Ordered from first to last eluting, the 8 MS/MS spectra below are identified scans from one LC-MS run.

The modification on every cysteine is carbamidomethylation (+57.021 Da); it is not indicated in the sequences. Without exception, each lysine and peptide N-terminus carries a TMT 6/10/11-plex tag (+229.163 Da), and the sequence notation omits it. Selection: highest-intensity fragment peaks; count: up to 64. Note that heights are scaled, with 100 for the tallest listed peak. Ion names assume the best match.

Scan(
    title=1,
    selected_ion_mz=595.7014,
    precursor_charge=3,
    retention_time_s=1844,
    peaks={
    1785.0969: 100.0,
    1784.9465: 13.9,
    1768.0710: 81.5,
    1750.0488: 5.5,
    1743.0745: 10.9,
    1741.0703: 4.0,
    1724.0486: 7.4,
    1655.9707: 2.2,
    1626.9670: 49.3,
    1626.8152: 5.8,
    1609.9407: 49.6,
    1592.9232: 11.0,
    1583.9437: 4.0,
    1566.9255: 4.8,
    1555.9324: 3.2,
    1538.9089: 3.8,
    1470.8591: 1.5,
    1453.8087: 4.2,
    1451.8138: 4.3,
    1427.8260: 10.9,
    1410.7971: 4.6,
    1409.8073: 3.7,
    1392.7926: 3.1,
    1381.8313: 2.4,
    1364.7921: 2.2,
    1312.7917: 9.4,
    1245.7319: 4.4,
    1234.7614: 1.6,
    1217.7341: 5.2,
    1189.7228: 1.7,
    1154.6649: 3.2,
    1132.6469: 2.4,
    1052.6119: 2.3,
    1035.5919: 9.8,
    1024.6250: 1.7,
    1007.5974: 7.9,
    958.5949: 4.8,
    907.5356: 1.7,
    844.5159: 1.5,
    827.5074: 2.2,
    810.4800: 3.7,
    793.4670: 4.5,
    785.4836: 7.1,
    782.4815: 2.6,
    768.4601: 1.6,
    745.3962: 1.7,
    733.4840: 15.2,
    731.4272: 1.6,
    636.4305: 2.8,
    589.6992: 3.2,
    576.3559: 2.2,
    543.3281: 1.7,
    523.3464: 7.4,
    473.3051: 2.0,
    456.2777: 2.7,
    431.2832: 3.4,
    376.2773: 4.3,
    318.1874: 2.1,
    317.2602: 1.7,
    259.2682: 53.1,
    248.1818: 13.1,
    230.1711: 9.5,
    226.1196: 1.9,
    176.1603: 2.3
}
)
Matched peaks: y1 +K (376.2773) | y2 +F (523.3464) | y3 +L (636.4305) | y4 +P (733.4840) | y6 +PQ (958.5949) | y9 +PTR (1312.7917) | b2 +SR (473.3051) | b5 +PTR (827.5074) | b7 +PQ (1052.6119) | y5-17 (844.5159) | b2-17 (456.2777) | b5-17 (810.4800) | b6-17 (907.5356) | b7-17 (1035.5919) | b8-17 (1132.6469) | b9-17 (1245.7319) | b10-17 (1392.7926) | a7 (1024.6250) | precursor-18^3 (589.6992) | precursor (1785.0969) | cleaved tag (230.1711)
Proposed sequence: SRPTRPQPLFK
Confidence in the match: 90%
Alternative assignments: n/a
Species: Bacillus subtilis; Measured neutral mass: 1784.082 Da; Residues the ladder does not order: S1-R2, P3-R5, P6-Q7

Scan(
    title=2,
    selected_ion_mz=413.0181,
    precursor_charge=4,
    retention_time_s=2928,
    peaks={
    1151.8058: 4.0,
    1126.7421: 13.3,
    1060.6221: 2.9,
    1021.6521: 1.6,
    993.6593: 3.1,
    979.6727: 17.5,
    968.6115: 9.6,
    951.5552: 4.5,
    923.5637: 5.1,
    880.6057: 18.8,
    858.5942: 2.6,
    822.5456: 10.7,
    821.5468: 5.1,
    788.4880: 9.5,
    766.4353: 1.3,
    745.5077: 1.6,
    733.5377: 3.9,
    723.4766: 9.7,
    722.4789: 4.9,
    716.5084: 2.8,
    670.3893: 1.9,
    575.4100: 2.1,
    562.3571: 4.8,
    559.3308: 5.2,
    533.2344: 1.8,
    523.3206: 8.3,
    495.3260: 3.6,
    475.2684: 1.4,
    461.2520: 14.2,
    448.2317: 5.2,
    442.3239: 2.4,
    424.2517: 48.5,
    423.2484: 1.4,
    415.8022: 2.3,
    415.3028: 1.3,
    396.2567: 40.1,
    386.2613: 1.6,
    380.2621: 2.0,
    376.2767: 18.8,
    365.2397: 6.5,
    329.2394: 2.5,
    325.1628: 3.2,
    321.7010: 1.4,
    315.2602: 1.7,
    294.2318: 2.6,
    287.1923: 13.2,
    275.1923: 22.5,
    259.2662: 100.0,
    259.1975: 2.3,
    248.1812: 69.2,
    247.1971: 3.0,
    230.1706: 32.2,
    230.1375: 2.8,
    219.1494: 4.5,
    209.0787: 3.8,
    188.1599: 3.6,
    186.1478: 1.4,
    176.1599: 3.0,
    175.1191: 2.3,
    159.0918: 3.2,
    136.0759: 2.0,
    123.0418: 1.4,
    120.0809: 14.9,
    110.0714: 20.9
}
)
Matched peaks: y1 +K (376.2767) | y2 +K (733.5377) | y3 +F (880.6057) | y4 +V (979.6727) | y5 +F (1126.7421) | b1 +G (287.1923) | b2 +H (424.2517) | b3 +V (523.3206) | b4 +F (670.3893) | y2-17 (716.5084) | a1 (259.1975) | a2 (396.2567) | a3 (495.3260) | imm(H) (110.0714) | imm(F) (120.0809) | cleaved tag (230.1706)
Proposed sequence: GHVFVFKK
Confidence in the match: 99%
Alternative assignments: n/a
Species: Bacillus subtilis; Measured neutral mass: 1648.043 Da; Residues the ladder does not order: none

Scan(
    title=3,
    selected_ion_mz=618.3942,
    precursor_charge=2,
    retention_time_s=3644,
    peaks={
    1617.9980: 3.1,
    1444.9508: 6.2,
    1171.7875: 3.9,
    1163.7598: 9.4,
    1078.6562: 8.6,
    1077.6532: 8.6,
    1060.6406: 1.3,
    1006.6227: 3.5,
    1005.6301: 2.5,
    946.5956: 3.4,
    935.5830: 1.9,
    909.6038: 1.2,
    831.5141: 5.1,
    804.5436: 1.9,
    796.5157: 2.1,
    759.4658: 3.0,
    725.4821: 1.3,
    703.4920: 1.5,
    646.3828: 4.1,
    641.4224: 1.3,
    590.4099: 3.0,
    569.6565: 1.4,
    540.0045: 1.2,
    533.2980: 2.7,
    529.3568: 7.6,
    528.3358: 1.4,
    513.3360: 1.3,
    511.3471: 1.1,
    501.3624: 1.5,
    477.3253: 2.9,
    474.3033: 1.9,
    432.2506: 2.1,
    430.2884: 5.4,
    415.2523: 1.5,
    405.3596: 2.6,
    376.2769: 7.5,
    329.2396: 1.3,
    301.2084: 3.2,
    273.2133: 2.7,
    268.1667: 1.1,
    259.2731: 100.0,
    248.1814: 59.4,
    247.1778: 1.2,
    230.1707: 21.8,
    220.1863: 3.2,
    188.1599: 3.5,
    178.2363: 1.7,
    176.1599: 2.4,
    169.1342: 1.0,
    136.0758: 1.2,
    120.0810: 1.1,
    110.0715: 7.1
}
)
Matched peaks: y1 +K (376.2769) | y2 +T (477.3253) | y3 +L (590.4099) | y4 +L (703.4920) | y5 +T (804.5436) | y6 +M (935.5830) | b1 +A (301.2084) | b2 +M (432.2506) | b3 +T (533.2980) | b4 +L (646.3828) | b5 +L (759.4658) | a1 (273.2133) | cleaved tag (230.1707)
Proposed sequence: AMTLLTK
Confidence in the match: 90%
Alternative assignments: n/a
Species: Bacillus subtilis; Measured neutral mass: 1234.774 Da; Residues the ladder does not order: none

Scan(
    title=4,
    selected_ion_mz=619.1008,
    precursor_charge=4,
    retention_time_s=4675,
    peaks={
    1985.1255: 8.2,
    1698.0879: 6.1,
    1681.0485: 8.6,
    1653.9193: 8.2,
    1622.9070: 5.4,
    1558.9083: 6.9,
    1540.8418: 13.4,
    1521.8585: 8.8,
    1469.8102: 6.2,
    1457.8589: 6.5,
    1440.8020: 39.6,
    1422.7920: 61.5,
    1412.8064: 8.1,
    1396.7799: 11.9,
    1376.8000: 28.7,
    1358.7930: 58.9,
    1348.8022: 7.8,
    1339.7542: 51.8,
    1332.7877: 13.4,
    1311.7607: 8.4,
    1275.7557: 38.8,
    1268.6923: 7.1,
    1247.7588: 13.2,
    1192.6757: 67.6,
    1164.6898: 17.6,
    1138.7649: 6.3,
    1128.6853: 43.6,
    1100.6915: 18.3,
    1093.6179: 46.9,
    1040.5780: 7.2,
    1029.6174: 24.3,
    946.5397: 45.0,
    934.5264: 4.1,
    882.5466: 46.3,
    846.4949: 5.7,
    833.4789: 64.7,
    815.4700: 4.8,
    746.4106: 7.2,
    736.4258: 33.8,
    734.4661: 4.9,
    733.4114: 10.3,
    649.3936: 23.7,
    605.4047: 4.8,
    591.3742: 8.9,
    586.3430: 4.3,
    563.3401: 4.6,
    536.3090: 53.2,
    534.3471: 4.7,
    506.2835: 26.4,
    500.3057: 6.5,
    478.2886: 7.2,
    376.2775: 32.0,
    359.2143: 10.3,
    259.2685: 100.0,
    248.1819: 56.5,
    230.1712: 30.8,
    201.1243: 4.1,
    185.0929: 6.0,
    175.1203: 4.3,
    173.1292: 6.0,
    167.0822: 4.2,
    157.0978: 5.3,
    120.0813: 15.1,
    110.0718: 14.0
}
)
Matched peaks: y1 +K (376.2775) | y2 +C (536.3090) | y3 +L (649.3936) | y4 +S (736.4258) | y5 +P (833.4789) | y6 +T (934.5264) | b2 +M[Oxidation]K (734.4661) | b4 +PD (946.5397) | b5 +F (1093.6179) | b6 +V (1192.6757) | b7 +F (1339.7542) | b8 +T (1440.8020) | y5-18 (815.4700) | y14-17^2 (1040.5780) | b4-64 (882.5466) | b5-64 (1029.6174) | b6-64 (1128.6853) | b7-64 (1275.7557) | b8-64 (1376.8000) | b8-18 (1422.7920) | b9-18 (1521.8585) | b10-18 (1622.9070) | a6 (1164.6898) | a7 (1311.7607) | a8 (1412.8064) | int. PS-28 (157.0978) | int. PS-18 (167.0822) | int. TV-28 (173.1292) | int. PS (185.0929) | int. TV (201.1243) | imm(F) (120.0813) | cleaved tag (230.1712)
Proposed sequence: M[Oxidation]KPDFVFTVTPSLCK
Confidence in the match: 99%
Alternative assignments: n/a
Species: Bacillus subtilis; Measured neutral mass: 2472.374 Da; Residues the ladder does not order: M1-K2, P3-D4

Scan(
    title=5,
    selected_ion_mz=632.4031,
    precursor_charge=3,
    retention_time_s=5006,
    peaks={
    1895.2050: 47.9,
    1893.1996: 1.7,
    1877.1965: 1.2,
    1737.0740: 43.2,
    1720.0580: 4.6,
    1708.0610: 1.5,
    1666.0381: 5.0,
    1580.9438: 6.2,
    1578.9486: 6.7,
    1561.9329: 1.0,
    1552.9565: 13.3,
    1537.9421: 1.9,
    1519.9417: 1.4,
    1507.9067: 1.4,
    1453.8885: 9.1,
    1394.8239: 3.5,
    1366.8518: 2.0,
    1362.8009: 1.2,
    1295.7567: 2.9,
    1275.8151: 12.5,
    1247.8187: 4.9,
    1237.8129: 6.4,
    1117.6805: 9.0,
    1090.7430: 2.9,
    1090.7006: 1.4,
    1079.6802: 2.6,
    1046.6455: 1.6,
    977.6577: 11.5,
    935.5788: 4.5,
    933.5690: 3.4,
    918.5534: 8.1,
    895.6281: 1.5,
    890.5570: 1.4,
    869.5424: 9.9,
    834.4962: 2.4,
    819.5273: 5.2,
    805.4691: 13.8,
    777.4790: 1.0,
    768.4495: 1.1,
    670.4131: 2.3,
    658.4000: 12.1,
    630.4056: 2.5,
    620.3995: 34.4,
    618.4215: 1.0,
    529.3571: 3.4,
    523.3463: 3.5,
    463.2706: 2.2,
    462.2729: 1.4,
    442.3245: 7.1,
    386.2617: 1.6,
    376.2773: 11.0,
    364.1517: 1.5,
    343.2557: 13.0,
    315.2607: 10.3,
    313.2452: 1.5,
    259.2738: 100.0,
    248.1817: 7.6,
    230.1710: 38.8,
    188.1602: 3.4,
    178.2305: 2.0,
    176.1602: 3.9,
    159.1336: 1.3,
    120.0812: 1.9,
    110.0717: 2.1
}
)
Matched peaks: y1 +K (376.2773) | y2 +F (523.3463) | y3 +P (620.3995) | y4 +K (977.6577) | y5 +I (1090.7430) | y6 +F (1237.8129) | y7 +E (1366.8518) | y8 +S (1453.8885) | y9 +V (1552.9565) | b1 +I (343.2557) | b2 +V (442.3245) | b3 +S (529.3571) | b4 +E (658.4000) | b5 +F (805.4691) | b6 +I (918.5534) | b7 +K (1275.8151) | b9 +PF (1519.9417) | a1 (315.2607) | a4 (630.4056) | a5 (777.4790) | a6 (890.5570) | a7 (1247.8187) | precursor (1895.2050) | int. SEF (364.1517) | int. FIK (618.4215) | imm(F) (120.0812) | cleaved tag (230.1710)
Proposed sequence: IVSEFIKPFK
Confidence in the match: 99%
Alternative assignments: n/a
Species: Bacillus subtilis; Measured neutral mass: 1894.187 Da; Residues the ladder does not order: none

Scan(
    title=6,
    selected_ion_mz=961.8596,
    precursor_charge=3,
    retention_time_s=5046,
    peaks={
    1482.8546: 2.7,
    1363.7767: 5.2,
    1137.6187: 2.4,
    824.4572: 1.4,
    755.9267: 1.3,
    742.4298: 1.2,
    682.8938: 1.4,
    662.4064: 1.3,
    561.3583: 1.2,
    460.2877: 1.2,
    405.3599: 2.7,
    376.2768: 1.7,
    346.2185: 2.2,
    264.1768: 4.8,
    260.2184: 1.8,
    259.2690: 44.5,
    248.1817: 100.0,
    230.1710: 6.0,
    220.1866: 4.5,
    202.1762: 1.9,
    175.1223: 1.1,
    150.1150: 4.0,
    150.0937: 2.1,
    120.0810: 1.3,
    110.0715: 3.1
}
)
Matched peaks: y1 +K (376.2768) | y3 +GQ (561.3583) | y4 +T (662.4064) | y8 (1137.6187) | b9 (1363.7767) | b10^2 +F (755.9267) | b11^2 +H (824.4572) | imm(H) (110.0715) | imm(F) (120.0810) | cleaved tag (230.1710)
Proposed sequence: RIQFFLSQNFHVAEQFTGQK
Confidence in the match: 90%
Alternative assignments: n/a
Species: Bacillus subtilis; Measured neutral mass: 2882.557 Da; Residues the ladder does not order: R1-N9, A13-F16, G18-Q19

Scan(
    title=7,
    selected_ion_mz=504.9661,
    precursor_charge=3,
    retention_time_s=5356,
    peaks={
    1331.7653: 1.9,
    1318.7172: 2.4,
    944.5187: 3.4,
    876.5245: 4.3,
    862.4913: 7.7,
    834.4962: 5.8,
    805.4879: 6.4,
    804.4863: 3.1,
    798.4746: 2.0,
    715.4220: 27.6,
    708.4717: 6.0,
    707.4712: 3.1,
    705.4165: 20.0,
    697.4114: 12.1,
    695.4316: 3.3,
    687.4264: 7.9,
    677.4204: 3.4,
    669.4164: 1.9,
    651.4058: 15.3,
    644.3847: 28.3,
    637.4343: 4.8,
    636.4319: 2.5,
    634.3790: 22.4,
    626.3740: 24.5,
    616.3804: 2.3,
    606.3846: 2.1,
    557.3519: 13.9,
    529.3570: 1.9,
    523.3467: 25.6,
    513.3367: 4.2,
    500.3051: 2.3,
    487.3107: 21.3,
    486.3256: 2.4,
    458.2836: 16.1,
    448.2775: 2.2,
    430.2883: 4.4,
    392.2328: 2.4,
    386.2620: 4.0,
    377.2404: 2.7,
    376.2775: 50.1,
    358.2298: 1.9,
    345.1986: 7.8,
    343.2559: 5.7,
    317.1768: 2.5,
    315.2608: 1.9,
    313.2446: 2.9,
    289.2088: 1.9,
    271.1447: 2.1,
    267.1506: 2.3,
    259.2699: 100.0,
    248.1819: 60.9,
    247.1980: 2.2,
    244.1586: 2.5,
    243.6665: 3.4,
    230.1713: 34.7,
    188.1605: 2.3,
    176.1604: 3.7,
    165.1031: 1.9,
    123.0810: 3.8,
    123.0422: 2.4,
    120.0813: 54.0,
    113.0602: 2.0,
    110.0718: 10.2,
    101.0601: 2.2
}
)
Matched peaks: y1 +K (376.2775) | y3 +FQ (651.4058) | y4 +F (798.4746) | b1 +D (345.1986) | b2 +L (458.2836) | b3 +V (557.3519) | b4 +S (644.3847) | b5 +A (715.4220) | b6 +F (862.4913) | y2-18 (486.3256) | y2-17 (487.3107) | y2-17^2 (244.1586) | y3-17 (634.3790) | b4-18 (626.3740) | b5-18 (697.4114) | a2 (430.2883) | a3 (529.3570) | a5 (687.4264) | a6 (834.4962) | imm(F) (120.0813) | cleaved tag (230.1713)
Proposed sequence: DLVSAFFQK
Confidence in the match: 99%
Alternative assignments: n/a
Species: Bacillus subtilis; Measured neutral mass: 1511.876 Da; Residues the ladder does not order: F7-Q8

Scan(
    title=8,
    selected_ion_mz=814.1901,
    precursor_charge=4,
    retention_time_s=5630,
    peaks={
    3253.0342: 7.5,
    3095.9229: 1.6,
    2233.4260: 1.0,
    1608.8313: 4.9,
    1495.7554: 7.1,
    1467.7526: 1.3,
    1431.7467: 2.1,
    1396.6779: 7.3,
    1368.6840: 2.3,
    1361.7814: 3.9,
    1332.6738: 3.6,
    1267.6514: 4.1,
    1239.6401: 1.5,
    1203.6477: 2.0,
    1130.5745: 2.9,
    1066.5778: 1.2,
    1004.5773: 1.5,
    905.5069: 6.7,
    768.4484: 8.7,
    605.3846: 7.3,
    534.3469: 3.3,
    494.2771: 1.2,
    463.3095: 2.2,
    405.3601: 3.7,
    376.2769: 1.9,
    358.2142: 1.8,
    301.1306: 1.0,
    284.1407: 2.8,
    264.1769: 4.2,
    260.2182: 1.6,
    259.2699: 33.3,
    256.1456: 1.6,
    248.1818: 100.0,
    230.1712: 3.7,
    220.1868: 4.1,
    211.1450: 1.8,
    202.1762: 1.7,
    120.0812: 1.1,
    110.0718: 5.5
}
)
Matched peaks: y1 +K (376.2769) | y2 +S (463.3095) | y3 +A (534.3469) | y4 +A (605.3846) | y5 +Y (768.4484) | y6 +H (905.5069) | y7 +V (1004.5773) | y10 +PLF (1361.7814) | y7-17^2 (494.2771) | imm(H) (110.0718) | imm(F) (120.0812) | cleaved tag (230.1712)
Proposed sequence: GNVINMSSVHEVIPWPLFVHYAASK
Confidence in the match: 90%
Alternative assignments: n/a
Species: Bacillus subtilis; Measured neutral mass: 3252.731 Da; Residues the ladder does not order: G1-W15, P16-F18

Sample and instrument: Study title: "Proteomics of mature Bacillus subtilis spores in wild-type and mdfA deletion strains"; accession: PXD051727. Source organism: Bacillus subtilis PY79. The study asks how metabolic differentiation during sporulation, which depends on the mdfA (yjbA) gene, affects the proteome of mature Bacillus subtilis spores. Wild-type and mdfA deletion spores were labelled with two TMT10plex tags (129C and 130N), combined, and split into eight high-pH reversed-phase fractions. Sample conditions: strain: PY79; material: mature spores; extract: high pH reversed-phase peptide fraction; fraction: 8. Protease for the digest: trypsin. Spectra were acquired on Orbitrap Fusion.